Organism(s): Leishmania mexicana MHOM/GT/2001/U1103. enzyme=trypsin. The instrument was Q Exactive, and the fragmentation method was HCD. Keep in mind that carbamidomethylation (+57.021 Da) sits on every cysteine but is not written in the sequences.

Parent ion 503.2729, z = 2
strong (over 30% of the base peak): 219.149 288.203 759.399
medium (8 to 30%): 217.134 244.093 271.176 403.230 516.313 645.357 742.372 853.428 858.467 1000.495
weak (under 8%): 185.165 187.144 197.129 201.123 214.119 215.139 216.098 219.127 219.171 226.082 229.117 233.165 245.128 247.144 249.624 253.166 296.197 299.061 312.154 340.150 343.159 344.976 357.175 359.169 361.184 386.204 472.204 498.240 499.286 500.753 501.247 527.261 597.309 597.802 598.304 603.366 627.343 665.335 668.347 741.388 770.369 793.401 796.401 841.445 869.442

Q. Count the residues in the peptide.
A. The peptide has 8 residues.

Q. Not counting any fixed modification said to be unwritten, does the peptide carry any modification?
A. The answer is no.

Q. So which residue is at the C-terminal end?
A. Arginine (R).

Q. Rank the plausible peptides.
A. FVNELDLR
Confidence: 99%
Competing matches: n/a

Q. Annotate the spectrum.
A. int(LD-CO) = 201.12 | int(VN) = 214.12 | int(NE-CO) = 216.10 | a2 = 219.15 | int(NE-H2O) = 226.08 | int(LD) = 229.12 | int(NE) = 244.09 | b2 = 247.14 | y2-NH3 = 271.18 | y2 = 288.20 | int(VNE) = 343.16 | int(NEL) = 357.18 | b3 = 361.18 | y3-NH3 = 386.20 | y3 = 403.23 | int(NELD) = 472.20 | y4-NH3 = 499.29 | y4 = 516.31 | y5-H2O = 627.34 | y5 = 645.36 | y6-H2O = 741.39 | y6-NH3 = 742.37 | y6 = 759.40 | y7-NH3 = 841.45 | y7 = 858.47

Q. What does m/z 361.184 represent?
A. The identity of the m/z 361.184 peak is b3: the first 3 residues (FVN), charge 1+.

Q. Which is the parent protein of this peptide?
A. fumarate reductase (NADH) (LMXM_34_0830, E9B5W3), residues 735 to 742 (shared; other genes: 2).